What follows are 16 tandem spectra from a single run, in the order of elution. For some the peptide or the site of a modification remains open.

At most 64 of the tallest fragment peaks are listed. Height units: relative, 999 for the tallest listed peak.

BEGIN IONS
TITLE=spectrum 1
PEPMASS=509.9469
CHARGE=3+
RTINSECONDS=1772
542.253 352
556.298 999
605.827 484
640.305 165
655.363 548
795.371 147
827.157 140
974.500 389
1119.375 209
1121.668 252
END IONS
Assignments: 556.298 y_9++, 655.363 y_11++, 605.827 y_10++, 974.500 y_8+
Suggested sequence: AFVVHELK[+57.0215]DDLGK (25%); anything else (75%)

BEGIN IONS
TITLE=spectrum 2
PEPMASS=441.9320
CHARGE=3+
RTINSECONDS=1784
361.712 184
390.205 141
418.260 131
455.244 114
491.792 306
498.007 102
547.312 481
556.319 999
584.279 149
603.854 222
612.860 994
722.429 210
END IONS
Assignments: 556.319 y_9++, 612.860 y_10++, 547.312 y_9-H2O++, 491.792 y_8++, 603.854 y_10-H2O++, 722.429 y_6+, 361.712 y_6++, 418.260 y_7++
Suggested sequence: VLEFLHVK[+57.0215]PGK (40%); VLEFLH[+57.0215]VKPGK (30%); anything else (30%)
These differ only in where the modification sits.

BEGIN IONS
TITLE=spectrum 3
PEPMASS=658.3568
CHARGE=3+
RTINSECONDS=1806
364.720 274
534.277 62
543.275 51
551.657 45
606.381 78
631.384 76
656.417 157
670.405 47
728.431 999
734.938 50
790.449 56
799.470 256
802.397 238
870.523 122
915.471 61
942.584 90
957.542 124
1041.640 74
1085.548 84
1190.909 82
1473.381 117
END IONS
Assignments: 728.431 y_7+, 364.720 y_7++, 799.470 y_8+, 802.397 b_8+, 957.542 y_10+, 1085.548 b_11-H2O+, 631.384 y_6+, 543.275 b_11-H2O++
Suggested sequence: SKLAEGTDITSAAPGVSLQK (90%)

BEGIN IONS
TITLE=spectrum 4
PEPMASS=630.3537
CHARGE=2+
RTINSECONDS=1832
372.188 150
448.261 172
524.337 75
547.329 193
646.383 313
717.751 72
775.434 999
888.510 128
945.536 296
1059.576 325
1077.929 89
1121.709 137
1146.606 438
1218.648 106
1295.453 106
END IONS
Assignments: 775.434 y_7+, 1146.606 y_11+, 1059.576 y_10+, 646.383 y_6+, 945.536 y_9+, 547.329 y_5+, 372.188 b_4+, 888.510 y_8+
Suggested sequence: ISNGIEVVSVSR (99%)

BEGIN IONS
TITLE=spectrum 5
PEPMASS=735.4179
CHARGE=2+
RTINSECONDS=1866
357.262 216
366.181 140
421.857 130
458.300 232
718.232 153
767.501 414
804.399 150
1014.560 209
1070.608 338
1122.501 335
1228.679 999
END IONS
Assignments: 1228.679 y_12+, 767.501 y_7+, 1070.608 y_10+, 458.300 y_4+
Suggested sequence: IQGTSTDPVITPLK (90%)

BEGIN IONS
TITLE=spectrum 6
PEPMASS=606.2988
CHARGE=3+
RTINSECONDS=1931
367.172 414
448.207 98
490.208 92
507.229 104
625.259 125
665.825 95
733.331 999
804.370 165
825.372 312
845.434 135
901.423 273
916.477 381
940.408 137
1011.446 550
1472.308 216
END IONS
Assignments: 733.331 y_5+, 367.172 y_5++, 916.477 b_8+, 901.423 y_7+, 804.370 y_6+, 845.434 b_7+, 507.229 y_3+, 490.208 y_3-NH3+
Suggested sequence: LYAHFVNAPAPEW[+31.9898]NR (40%); anything else (60%)

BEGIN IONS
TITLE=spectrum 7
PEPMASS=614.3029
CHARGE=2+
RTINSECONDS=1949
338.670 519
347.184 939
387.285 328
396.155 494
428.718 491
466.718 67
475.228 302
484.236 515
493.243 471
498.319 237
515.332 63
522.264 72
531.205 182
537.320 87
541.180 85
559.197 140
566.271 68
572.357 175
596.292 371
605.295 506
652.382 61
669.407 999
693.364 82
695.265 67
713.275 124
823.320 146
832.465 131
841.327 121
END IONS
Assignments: 669.407 y_6+, 605.295 prec-H2O++, 531.205 a_4+, 572.357 y_5+, 823.320 b_7-H2O+, 559.197 b_4+, 832.465 y_7+, 713.275 b_6+, 841.327 b_7+, 541.180 b_4-H2O+, 695.265 b_6-H2O+, 515.332 y_4+, 652.382 y_6-NH3+
Suggested sequence: EIEYPGQVLR with an aluminium ion in place of three protons (+23.958 Da) (unlocalised) (90%)

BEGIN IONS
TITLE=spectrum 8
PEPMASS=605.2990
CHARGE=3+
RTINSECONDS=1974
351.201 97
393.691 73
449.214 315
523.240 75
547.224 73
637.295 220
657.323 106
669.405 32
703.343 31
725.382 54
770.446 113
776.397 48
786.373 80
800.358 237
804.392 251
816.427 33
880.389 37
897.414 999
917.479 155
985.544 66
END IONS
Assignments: 897.414 y_8+, 449.214 y_8++, 804.392 b_7+, 800.358 y_7+, 637.295 y_6+, 917.479 b_8+, 657.323 b_6+, 351.201 y_3+, 786.373 b_7-H2O+, 393.691 b_7-H2O++, 776.397 a_7+, 880.389 y_8-NH3+
Suggested sequence: PKTNTDFLPYNGDGFK (90%)

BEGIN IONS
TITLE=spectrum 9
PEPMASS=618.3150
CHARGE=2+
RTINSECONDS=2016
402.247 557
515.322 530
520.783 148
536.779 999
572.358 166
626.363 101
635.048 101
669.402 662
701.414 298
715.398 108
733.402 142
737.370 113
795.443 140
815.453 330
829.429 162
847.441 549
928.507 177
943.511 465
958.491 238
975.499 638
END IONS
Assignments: 536.779 y_8++, 975.499 y_7+, 402.247 y_3+, 847.441 y_6+, 515.322 y_4+, 733.402 y_5+
Suggested sequence: YPQNW[+31.9898]IQVR (85%); anything else (15%)

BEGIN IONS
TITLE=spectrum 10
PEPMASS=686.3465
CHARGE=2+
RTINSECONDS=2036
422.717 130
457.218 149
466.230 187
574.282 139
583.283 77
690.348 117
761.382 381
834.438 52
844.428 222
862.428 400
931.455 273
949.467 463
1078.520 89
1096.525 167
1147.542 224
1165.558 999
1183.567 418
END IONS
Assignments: 1165.558 b_11-H2O+, 949.467 b_9+, 1183.567 b_11+, 862.428 b_8+, 761.382 b_7+, 931.455 b_9-H2O+, 844.428 b_8-H2O+, 466.230 b_9-H2O++, 1096.525 b_10+, 422.717 b_8-H2O++, 690.348 b_6+, 1078.520 b_10-H2O+, 583.283 b_11-H2O++, 834.438 a_8+
Suggested sequence: [+27.9949]-KFVESAATSFSVA (70%); KFVES[+27.9949]AATSFSVA (10%); anything else (20%)
These differ only in where the modification sits.

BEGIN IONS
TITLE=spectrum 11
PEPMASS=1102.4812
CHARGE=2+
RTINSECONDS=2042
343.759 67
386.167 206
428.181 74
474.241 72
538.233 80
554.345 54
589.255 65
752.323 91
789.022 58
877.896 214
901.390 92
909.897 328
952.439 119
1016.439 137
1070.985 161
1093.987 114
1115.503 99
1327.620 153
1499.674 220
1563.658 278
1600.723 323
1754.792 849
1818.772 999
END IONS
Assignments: 1818.772 y_16+, 1754.792 y_16-CH4SO+, 909.897 y_16++, 1600.723 y_14-CH4SO+, 1563.658 y_13+, 1499.674 y_13-CH4SO+, 877.896 y_16-CH4SO++, 386.167 b_4+, 1327.620 y_11-CH4SO+, 1016.439 y_8+, 952.439 y_8-CH4SO+, 1115.503 y_9+, 901.390 y_16-NH3++, 752.323 y_6+, 538.233 y_4+, 428.181 internal-PGTGD, 589.255 y_5-CH4SO+
Suggested sequence: PSSNPGTGDFEVTYVDDTM[+15.9949]R (90%)

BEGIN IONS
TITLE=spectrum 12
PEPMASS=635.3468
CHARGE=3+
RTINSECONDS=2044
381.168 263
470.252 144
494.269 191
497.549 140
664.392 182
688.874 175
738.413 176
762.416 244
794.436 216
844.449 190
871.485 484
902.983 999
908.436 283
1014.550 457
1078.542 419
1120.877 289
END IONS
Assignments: 902.983 y_17++, 1014.550 y_10-CH4SO+, 1078.542 y_10+, 908.436 y_8+, 762.416 b_15++, 494.269 y_4+, 738.413 y_13++, 688.874 y_12++
Suggested sequence: VGSGQVIK[+57.0215]GLDEGILSM[+15.9949]K (40%); anything else (60%)

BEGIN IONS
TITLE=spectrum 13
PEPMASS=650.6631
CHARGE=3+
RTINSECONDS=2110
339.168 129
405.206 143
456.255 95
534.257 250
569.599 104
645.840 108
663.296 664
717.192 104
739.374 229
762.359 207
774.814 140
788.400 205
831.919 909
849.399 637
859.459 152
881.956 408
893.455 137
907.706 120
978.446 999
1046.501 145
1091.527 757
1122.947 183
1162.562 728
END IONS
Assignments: 978.446 y_8+, 831.919 y_15++, 1091.527 y_9+, 1162.562 y_10+, 663.296 y_5+, 849.399 y_7+, 534.257 y_4+, 762.359 y_6+, 788.400 y_14++, 859.459 b_9+, 405.206 y_3+, 645.840 y_11++, 456.255 b_5-H2O+
Suggested sequence: STVSVADKAIESVEETER (99%)

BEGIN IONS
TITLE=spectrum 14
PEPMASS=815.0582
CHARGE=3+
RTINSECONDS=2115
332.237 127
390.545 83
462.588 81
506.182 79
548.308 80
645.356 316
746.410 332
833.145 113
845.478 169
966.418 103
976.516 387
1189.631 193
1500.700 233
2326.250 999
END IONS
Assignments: 976.516 y_8+, 746.410 y_6+, 645.356 y_5+, 1189.631 y_10+, 845.478 y_7+, 548.308 y_4+
Suggested sequence: FEDNFDATSNLNVMVTPTDK[+57.0215]K (35%); anything else (65%)

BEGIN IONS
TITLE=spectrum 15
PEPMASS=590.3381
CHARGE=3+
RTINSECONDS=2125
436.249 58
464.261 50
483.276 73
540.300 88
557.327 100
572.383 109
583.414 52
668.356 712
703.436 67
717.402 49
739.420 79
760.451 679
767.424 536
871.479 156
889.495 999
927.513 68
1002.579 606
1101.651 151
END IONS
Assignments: 889.495 y_7+, 668.356 b_6+, 760.451 y_6+, 1002.579 y_8+, 767.424 b_7+, 871.479 y_7-H2O+, 1101.651 y_9+, 572.383 y_4+, 540.300 b_5+, 739.420 b_13-H2O++, 483.276 b_4+, 703.436 y_5+, 436.249 y_7-H2O++, 717.402 y_12++
Suggested sequence: HVVFGQVIEGMK[+57.0215]LVR (70%); anything else (30%)

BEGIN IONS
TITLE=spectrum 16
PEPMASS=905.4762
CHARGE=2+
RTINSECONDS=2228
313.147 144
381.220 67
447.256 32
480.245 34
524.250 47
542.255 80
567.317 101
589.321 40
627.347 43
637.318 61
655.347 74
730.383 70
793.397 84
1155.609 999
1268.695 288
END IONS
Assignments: 1155.609 y_10+, 1268.695 y_11+, 313.147 b_3+, 567.317 y_5+, 542.255 b_5+, 655.347 b_6+, 730.383 y_6+, 381.220 y_3+, 524.250 b_5-H2O+, 627.347 a_6+
Suggested sequence: PNTTQLPNTLYSVSFK (90%)

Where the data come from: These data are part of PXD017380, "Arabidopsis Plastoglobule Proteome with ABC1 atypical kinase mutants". The sample analysed here came from Arabidopsis thaliana. Recorded for this sample: strain: Col-0; time: 2.5 weeks growth; medium: soil, 16 hour photoperiod. Proteins were subjected to digestion with trypsin. Measurements were performed with Q Exactive as the instrument.